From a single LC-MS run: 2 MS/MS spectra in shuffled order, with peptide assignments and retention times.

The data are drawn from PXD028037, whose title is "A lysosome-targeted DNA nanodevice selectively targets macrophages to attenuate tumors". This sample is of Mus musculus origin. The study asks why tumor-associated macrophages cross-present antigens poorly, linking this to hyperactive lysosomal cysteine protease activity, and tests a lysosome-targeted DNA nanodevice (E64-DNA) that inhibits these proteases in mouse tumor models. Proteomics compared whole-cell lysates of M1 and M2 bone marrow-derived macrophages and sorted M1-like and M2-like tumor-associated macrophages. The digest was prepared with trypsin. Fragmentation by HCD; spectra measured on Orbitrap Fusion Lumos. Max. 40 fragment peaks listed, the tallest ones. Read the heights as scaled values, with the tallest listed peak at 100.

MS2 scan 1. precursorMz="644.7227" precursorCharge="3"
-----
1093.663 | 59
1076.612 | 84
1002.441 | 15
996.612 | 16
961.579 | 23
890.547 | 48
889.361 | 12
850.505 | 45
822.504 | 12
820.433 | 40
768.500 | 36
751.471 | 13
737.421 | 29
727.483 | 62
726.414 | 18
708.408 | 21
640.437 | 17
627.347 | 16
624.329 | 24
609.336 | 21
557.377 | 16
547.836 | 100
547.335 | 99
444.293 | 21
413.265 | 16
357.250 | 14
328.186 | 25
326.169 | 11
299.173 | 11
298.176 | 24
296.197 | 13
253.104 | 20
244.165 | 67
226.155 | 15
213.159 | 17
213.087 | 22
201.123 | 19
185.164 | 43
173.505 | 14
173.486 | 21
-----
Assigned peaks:
y(2) 244.165
y(3) 357.250
y(6) 640.437
y(7) 768.500
y(9) 996.612
y(10) 1093.663
y(10)(2+) 547.335
b(2) 201.123
b(7) 627.347
b(8) 726.414
y(2)-H2O 226.155
y(7)-NH3 751.471
b(3)-H2O 296.197
b(7)-H2O 609.336
b(8)-H2O 708.408
QAV internal 299.173
LPN[+0.9840] internal 326.169
y(10)(2+) 13C 547.836
Candidate peptides:
#1 VTIAQGGVLPN[+0.9840]IQAVLLPK - 0.98
Elution time: 169.6 minutes

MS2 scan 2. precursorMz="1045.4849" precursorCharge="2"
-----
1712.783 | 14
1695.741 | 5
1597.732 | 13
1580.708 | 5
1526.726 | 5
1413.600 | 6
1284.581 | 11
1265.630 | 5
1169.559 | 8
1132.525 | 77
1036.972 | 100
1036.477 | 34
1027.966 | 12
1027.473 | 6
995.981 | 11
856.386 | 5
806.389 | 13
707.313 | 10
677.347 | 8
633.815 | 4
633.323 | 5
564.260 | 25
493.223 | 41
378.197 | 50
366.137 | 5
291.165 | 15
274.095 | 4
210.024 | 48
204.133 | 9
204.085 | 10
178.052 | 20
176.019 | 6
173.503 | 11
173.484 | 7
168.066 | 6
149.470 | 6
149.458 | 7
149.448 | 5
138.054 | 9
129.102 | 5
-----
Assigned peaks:
y(2) 204.133
y(3) 291.165
y(4) 378.197
y(5) 493.223
y(6) 564.260
y(7) 677.347
y(8) 806.389
b(7) 856.386
b(10) 1169.559
b(11) 1284.581
b(12) 1413.600
b(12)(2+) 707.313
b(13) 1526.726
b(14) 1597.732
b(15) 1712.783
y(1)-H2O 129.102
b(14)-NH3 1580.708
b(15)-NH3 1695.741
precursor-H2O(2+) 1036.477
precursor-NH3(2+) 1036.972
Candidate peptides:
#1 QAQQERDELADEIAN[+0.9840]SSGK - 0.99
Elution time: 58.0 minutes